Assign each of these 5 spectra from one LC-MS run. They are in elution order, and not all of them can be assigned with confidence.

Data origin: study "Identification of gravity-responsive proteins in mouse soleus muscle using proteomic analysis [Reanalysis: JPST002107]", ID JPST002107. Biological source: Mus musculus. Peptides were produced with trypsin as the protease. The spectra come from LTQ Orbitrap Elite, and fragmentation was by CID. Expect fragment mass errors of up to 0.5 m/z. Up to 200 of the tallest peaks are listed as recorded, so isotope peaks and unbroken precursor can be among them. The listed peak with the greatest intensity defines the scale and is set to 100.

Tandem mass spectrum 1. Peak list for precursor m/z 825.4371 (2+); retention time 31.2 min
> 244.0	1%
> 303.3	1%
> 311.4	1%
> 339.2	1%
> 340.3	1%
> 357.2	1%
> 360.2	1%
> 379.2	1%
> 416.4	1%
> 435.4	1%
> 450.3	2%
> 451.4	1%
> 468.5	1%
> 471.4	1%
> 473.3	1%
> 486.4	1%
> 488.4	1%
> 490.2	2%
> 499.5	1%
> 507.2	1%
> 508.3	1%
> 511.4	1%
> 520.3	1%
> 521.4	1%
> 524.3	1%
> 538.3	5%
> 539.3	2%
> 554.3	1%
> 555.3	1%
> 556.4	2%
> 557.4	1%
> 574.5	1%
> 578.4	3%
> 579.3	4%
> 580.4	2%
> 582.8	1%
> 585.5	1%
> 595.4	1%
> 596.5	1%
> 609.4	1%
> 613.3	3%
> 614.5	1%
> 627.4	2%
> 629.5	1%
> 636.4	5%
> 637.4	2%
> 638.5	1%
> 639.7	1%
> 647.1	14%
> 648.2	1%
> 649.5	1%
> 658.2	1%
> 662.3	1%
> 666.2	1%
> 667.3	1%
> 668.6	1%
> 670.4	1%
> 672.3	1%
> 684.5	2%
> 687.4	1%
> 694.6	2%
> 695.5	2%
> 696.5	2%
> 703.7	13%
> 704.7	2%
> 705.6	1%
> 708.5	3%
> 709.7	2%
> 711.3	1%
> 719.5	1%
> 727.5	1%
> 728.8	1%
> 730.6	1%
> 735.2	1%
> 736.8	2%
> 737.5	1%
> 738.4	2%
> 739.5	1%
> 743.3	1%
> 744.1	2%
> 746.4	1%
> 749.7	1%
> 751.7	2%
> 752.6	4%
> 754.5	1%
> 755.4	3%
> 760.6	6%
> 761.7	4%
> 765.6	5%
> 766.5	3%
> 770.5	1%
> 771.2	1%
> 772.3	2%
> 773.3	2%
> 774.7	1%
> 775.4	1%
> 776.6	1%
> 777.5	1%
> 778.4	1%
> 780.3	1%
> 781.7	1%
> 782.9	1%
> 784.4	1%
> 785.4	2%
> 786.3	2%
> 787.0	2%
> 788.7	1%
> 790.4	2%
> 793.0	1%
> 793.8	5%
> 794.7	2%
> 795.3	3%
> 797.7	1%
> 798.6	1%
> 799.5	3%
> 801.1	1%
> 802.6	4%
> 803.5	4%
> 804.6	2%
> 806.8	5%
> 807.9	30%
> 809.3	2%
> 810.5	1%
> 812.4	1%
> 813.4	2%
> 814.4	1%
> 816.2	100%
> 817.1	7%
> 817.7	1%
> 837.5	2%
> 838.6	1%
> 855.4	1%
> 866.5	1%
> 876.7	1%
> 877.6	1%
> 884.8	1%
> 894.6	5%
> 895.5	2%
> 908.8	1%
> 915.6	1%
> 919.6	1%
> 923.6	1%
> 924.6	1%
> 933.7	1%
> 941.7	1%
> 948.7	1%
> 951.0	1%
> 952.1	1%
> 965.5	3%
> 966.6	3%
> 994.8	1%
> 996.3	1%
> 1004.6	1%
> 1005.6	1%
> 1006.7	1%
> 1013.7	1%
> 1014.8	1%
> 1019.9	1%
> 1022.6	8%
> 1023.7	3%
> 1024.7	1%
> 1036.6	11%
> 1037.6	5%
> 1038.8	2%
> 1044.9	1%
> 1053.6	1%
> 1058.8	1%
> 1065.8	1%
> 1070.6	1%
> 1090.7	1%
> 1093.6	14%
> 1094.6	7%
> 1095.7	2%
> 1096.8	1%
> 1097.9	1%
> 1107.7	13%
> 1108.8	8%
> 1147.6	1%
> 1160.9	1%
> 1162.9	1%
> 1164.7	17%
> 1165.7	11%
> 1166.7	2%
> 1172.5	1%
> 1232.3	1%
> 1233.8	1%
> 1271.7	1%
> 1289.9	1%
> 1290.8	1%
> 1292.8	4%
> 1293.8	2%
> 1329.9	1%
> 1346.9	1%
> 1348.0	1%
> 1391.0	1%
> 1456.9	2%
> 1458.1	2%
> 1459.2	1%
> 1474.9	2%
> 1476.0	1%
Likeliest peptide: (carb)-EALKKYLFYFER 0.45
Measured neutral mass: 1648.860 Da
Fragment assignments: 613.3 = b5 | 816.2 = precursor-H2O^2 | 1036.6 = b8

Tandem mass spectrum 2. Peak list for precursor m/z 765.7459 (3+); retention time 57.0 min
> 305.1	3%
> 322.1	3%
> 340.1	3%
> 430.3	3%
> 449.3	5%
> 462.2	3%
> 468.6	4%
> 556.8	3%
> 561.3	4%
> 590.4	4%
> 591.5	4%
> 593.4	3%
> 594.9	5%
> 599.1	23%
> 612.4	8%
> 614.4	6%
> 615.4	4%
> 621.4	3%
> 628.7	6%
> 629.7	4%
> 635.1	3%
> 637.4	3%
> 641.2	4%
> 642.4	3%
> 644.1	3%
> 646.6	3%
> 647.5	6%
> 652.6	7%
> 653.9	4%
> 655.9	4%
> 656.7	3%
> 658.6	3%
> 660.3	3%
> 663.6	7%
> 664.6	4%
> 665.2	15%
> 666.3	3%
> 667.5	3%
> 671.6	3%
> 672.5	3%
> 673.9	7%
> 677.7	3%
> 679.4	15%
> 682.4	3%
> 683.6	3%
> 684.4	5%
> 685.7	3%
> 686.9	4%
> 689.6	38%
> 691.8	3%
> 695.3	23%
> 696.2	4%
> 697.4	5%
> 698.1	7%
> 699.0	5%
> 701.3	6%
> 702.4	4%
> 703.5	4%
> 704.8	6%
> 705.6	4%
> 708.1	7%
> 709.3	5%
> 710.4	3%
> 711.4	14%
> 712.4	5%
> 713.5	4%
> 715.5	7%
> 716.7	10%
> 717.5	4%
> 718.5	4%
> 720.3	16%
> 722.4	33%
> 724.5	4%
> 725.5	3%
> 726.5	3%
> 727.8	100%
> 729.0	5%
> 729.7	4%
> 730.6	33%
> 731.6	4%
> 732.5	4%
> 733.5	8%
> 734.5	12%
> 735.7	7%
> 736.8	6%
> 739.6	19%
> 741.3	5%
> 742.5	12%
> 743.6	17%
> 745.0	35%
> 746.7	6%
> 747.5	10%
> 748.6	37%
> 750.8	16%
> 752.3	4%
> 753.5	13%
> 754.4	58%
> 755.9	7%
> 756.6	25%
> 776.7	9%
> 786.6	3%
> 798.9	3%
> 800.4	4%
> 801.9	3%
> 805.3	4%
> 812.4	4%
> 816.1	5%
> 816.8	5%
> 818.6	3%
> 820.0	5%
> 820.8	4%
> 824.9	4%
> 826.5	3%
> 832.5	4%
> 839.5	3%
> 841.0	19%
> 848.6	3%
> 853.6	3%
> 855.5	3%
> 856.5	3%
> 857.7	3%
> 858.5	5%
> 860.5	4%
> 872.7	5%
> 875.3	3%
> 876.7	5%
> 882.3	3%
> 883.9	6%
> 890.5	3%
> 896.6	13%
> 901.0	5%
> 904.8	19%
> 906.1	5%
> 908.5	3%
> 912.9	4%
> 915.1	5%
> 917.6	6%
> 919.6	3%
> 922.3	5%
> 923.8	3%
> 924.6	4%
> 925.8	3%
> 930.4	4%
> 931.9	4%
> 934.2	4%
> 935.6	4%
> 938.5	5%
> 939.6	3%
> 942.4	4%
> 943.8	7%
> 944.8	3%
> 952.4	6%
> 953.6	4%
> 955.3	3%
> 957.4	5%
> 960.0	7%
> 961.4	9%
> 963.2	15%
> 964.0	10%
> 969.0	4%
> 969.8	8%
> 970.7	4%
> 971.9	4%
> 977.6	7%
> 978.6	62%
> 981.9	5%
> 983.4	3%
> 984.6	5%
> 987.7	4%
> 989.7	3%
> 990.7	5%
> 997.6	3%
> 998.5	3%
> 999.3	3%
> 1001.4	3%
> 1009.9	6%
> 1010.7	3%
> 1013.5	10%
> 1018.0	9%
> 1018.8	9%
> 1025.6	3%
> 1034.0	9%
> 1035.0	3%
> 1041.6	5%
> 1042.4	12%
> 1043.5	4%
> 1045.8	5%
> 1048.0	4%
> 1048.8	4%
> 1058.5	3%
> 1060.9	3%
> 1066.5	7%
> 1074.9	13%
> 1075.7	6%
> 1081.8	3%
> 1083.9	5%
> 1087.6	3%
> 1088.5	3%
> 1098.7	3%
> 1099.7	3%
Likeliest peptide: NPQFQKLLEWHRANSAN(deam)LK 0.40; NPQFQKLLEWHRAN(deam)SANLK 0.40; NPQFQKLLEWHRANSANLK via the M+1 peak 0.10
Deamidation and a 13C precursor both add about 1 Da.
Measured neutral mass: 2294.216 Da
Fragment assignments for the leading candidate: 340.1 = b3 | 711.4 = b11^2 or y12-H2O^2 | 720.3 = y12^2 | 727.8 = y18^3 | 776.7 = y13^2 | 841.0 = y14^2 | 904.8 = y15^2 | 961.4 = b16^2 | 978.6 = y16^2 | 1018.8 = b17^2 | 1042.4 = y17^2 | 1074.9 = b18^2

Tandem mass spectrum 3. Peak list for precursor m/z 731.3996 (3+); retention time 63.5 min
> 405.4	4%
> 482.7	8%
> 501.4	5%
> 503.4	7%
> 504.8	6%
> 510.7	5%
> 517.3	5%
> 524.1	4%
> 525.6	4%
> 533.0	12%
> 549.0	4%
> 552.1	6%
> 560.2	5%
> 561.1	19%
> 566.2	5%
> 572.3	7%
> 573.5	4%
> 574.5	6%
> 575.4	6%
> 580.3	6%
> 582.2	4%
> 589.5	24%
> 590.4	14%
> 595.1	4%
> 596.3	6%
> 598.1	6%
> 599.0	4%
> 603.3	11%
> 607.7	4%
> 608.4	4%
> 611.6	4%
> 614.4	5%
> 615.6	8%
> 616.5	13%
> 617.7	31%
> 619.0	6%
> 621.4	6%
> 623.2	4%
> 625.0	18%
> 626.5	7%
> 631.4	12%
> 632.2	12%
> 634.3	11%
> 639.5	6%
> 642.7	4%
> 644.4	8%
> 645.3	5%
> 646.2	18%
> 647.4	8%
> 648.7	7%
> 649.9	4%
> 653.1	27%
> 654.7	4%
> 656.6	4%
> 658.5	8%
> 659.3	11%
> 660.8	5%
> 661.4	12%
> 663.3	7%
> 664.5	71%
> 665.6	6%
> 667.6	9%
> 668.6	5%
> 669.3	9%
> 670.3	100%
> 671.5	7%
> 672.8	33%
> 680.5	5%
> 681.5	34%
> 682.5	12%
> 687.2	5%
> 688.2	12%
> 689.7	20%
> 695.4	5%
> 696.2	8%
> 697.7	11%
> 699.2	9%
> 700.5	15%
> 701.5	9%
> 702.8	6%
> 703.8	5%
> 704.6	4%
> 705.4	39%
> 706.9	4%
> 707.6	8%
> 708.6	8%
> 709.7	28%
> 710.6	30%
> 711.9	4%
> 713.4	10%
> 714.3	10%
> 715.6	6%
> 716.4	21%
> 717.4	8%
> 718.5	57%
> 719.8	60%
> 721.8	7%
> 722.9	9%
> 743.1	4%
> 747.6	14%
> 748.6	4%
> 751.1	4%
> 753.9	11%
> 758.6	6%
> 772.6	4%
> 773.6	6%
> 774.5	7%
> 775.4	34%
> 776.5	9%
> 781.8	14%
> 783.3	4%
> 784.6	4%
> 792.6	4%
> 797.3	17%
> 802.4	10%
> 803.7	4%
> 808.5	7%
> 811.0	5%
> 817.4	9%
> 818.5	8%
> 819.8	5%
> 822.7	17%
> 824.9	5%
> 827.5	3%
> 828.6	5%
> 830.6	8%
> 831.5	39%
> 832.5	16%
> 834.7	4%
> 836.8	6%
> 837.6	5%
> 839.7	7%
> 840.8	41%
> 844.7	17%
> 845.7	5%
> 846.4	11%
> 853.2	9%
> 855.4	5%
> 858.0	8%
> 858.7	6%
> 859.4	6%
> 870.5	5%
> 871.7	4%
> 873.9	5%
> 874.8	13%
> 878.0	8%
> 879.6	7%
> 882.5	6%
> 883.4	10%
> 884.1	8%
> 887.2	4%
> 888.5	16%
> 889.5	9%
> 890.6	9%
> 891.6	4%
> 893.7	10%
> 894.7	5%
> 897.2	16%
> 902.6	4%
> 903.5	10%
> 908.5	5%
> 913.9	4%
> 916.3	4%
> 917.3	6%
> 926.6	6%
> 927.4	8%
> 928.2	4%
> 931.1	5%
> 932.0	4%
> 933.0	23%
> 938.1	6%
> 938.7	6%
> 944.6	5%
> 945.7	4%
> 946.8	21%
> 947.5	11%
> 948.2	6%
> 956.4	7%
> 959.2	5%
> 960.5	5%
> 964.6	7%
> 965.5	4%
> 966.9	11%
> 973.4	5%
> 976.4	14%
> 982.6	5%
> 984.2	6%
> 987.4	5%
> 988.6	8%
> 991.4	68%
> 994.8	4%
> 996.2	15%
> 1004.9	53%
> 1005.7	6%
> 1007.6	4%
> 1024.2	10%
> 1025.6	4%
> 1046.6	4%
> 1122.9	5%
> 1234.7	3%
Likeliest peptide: not identified
Measured neutral mass: 2191.177 Da

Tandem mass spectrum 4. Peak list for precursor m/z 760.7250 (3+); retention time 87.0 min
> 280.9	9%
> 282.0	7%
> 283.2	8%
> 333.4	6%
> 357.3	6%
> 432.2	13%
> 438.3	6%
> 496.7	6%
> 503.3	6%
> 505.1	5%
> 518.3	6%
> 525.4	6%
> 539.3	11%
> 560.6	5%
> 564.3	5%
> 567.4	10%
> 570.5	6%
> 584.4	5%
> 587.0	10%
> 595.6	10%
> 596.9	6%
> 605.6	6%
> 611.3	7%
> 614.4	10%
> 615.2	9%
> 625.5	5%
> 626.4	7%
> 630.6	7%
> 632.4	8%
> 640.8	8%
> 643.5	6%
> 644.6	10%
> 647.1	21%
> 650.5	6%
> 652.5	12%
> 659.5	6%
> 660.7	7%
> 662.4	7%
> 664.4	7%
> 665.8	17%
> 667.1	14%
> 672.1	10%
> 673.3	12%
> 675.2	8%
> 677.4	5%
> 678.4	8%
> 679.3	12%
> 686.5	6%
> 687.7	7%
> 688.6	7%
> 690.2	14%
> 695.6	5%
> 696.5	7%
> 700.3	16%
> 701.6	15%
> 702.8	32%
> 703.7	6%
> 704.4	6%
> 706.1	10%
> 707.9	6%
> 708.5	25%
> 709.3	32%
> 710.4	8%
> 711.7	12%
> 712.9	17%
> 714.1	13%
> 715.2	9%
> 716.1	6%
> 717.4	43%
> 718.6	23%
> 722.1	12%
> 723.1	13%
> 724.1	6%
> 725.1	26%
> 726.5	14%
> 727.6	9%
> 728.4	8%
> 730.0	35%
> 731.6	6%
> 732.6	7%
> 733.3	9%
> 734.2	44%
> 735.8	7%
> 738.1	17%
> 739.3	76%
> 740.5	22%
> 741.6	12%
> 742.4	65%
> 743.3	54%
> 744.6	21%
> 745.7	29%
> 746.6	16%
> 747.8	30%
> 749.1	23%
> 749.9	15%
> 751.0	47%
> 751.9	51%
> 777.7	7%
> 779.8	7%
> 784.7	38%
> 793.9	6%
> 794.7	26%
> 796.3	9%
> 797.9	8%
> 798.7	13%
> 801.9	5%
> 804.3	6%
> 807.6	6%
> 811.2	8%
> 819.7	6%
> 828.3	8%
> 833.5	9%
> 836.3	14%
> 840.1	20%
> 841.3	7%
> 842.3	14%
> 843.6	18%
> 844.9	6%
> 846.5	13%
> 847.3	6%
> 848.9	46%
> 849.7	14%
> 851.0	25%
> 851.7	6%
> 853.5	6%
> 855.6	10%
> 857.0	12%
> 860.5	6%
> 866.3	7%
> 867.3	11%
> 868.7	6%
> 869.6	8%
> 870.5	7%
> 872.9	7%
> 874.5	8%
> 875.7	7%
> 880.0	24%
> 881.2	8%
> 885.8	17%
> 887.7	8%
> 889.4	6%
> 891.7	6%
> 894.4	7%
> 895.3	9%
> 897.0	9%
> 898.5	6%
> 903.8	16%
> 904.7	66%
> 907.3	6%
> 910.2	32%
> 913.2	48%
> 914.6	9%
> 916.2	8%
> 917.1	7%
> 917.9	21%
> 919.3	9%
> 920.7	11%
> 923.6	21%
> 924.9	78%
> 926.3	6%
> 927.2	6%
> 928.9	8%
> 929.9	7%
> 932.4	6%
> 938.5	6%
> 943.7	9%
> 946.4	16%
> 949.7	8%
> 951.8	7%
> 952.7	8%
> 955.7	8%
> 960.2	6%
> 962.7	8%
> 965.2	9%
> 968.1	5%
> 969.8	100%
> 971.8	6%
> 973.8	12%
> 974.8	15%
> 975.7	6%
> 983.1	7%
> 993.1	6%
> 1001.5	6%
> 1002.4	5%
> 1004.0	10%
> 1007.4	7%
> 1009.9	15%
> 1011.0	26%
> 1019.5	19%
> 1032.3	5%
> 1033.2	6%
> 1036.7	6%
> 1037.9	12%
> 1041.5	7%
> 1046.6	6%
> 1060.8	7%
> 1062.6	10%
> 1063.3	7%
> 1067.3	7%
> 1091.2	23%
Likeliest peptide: not identified
Measured neutral mass: 2279.153 Da

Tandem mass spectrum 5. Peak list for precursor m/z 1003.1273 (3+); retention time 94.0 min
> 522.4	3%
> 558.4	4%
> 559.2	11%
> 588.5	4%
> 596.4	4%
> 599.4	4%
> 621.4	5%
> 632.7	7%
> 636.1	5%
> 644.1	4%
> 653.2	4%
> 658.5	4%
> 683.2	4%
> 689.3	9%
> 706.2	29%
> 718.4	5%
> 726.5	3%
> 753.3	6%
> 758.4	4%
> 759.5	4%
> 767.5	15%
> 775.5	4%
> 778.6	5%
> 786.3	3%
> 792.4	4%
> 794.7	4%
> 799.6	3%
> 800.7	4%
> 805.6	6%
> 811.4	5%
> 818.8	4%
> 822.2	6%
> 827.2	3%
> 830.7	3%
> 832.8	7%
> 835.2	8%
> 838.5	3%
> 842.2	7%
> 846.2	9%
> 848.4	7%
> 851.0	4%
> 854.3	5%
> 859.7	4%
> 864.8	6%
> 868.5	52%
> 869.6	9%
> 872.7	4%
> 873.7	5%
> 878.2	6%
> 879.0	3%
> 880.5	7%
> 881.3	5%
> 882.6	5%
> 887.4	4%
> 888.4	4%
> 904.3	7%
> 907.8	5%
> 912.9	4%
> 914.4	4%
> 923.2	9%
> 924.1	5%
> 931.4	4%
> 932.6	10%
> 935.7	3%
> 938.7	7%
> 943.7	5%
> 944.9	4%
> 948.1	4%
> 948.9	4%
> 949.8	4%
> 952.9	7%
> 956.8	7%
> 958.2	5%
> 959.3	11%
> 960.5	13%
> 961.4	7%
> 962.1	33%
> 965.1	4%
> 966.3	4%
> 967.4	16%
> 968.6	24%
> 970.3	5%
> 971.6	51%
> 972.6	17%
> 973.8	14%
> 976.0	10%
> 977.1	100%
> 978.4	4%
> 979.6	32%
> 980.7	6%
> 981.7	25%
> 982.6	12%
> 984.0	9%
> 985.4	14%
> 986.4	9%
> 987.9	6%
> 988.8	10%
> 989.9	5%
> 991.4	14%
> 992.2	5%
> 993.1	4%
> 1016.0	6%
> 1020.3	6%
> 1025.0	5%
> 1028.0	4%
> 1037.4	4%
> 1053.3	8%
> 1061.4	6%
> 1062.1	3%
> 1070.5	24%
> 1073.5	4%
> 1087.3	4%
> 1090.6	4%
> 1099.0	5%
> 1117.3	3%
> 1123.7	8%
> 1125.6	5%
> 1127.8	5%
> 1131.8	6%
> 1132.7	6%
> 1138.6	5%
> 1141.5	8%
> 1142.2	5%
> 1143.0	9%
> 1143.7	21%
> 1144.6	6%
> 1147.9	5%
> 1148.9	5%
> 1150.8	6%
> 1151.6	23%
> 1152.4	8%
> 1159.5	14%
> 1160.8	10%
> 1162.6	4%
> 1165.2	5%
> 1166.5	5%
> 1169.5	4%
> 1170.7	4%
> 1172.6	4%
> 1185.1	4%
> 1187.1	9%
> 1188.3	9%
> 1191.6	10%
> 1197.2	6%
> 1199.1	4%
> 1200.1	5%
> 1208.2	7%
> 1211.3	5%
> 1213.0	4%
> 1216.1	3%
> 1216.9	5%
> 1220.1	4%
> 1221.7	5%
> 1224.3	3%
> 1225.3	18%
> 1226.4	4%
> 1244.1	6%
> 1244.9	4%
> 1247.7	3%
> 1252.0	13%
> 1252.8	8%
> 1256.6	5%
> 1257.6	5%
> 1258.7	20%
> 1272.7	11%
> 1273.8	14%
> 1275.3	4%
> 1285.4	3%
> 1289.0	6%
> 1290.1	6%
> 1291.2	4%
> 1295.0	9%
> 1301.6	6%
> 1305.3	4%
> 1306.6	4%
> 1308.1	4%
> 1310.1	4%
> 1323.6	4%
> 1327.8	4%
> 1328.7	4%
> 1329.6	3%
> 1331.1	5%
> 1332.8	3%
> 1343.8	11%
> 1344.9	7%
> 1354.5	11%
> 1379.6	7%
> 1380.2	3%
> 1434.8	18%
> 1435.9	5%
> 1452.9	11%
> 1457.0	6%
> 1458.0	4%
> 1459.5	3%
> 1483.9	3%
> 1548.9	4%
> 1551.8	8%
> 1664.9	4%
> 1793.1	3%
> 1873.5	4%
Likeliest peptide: C(cam)C(cam)AEANPPAC(cam)YGTVLAEFQPLVE(cam)EPK 0.30; C(cam)C(cam)AEANPPAC(cam)YGTVLAEFQPLVEE(cam)PK 0.30; C(cam)C(cam)AEANPPAC(cam)YGTVLAEFQPLVEEPK(cam) 0.10
The peaks do not settle the modification site.
Measured neutral mass: 3006.360 Da
Fragment assignments for the leading candidate: 559.2 = y4 | 658.5 = y5 | 689.3 = b6-NH3 | 706.2 = b6 | 767.5 = b14-H2O^2 | 868.5 = y7 | 869.6 = y7 iso1 | 971.6 = b9 | 972.6 = b9 iso1 | 979.6 = y8-NH3 | 980.7 = y8-NH3 iso1 | 1070.5 = b19^2 | 1143.7 = y9 | 1144.6 = y9 iso1 | 1151.6 = y20^2 | 1225.3 = b22^2 | 1272.7 = y10 | 1343.8 = y11 | 1344.9 = y11 iso1 | 1551.8 = b14